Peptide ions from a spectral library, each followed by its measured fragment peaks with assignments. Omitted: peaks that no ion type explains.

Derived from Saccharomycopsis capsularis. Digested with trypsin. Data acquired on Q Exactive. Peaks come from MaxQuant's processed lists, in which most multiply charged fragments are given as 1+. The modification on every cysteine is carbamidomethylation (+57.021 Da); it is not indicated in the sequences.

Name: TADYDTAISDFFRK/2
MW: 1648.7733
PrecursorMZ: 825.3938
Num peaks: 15
120.081 443 immonium F
129.102 570 y1-H2O
130.087 200 y1-NH3
136.075 767 immonium Y
145.097 847 a2
147.112 511 y1
173.092 607 b2
288.118 999 b3
394.122 203 int(DYD)
597.351 498 y4
799.404 687 y6
912.491 769 y7
983.519 428 y8
1084.574 385 y9
1199.587 360 y10
Estimated confidence: 99%